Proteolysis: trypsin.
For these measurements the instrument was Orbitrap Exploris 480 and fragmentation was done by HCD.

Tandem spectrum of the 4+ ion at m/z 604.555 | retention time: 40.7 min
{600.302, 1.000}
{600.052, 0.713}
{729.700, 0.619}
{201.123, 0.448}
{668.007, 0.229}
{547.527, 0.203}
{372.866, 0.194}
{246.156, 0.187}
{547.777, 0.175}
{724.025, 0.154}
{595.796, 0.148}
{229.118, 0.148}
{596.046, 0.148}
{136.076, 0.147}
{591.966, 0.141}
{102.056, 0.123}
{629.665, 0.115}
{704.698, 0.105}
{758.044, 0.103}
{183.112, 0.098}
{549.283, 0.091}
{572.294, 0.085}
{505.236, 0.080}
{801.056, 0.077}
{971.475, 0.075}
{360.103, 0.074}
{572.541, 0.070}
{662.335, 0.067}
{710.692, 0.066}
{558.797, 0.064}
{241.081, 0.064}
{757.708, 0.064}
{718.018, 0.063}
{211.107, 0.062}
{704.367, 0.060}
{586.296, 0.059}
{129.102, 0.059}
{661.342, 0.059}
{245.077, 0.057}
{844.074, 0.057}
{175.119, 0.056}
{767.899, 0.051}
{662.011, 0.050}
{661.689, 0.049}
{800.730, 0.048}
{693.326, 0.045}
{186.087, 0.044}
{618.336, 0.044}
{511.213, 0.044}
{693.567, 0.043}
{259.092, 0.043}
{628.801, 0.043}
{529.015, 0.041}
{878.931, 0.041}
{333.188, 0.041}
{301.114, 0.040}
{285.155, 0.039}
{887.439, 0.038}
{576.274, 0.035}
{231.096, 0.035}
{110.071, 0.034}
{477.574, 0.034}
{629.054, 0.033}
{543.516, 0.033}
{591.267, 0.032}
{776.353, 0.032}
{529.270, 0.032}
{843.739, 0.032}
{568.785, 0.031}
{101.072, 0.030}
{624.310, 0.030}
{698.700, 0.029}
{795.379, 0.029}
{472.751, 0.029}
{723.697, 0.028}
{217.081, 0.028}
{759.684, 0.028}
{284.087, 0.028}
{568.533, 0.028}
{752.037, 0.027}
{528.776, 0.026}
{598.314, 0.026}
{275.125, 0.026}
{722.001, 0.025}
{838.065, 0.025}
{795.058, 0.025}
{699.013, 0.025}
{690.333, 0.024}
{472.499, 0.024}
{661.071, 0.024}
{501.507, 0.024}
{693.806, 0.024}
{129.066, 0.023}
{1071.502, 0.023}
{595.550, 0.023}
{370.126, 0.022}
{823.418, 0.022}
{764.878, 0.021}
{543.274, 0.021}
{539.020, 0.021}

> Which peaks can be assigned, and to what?
ion	m/z
y1 +R	175.119
y2 +A	246.156
y10++	558.797
y10+++	372.866
y13+++ +AQD	477.574
y15++ +SK	823.418
y15+++	549.283
y16+++ +Q	591.966
y17+++ +I	629.665
y18+++ +D	668.007
y19+++ +Q	710.692
y20+++ +G	729.700
y20++++	547.527
y21++++ +V	572.294
b2 +EV	229.118
b10++	528.776
b16++	878.931
b20+++	724.025
b2-H2O	211.107
b5-H2O	511.213
a1	102.056
a2	201.123
p-H2O++++	600.052
p-NH3++++	600.302
int(GQ)	186.087
int(DT)	217.081
int(VGQ)	285.155
int(GQD)	301.114
immonium Q	101.072
y20++++ iso1	547.777
y21++++ iso1	572.541

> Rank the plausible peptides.
EVGQDIQSKAQDTREAAARDAR [99%]
Further peaks fit a co-eluting peptide: HHGTTGVYGIDTDRQQHGTTGGYAGDTGR (5+), giving b2 275.125, y3 333.188, y5 505.236, y6 576.274, b6 591.267, b7 690.333